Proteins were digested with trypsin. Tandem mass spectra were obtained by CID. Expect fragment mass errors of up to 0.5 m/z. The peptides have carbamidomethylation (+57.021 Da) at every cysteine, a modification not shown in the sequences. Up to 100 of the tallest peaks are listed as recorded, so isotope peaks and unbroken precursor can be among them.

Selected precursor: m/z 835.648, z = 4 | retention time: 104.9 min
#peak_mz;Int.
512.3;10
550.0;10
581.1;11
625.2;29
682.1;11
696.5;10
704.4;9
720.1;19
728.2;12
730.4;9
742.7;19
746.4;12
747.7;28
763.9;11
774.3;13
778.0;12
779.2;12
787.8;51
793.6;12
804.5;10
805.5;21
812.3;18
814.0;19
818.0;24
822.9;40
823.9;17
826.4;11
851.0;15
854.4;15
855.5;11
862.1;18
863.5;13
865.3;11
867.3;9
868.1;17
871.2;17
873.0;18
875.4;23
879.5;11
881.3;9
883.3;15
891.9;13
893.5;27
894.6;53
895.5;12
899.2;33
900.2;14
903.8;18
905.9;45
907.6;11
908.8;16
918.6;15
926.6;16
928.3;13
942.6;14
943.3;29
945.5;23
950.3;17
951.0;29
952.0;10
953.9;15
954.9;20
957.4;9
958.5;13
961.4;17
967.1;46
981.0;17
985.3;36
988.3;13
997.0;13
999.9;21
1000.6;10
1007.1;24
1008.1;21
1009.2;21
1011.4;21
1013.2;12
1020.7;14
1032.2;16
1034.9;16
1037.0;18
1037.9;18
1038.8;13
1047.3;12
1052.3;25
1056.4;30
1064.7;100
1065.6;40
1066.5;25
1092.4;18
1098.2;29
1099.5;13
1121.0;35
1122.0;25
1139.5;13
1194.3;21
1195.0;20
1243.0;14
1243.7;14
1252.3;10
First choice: VEIVAINDPFIDLNYMVYM(+15.99)FQYDSTHGK with an M+1 precursor [tentative]; VEIVAIN(+0.98)DPFIDLNYMVYM(+15.99)FQYDSTHGK [doubtful]
Peaks accounted for for the first candidate: 512.3 [b5] | 854.4 [b8] | 893.5 [y14++] | 905.9 [y22+++] | 967.1 [y24+++] | 1007.1 [y16++] | 1064.7 [y17++] | 1121.0 [y18++]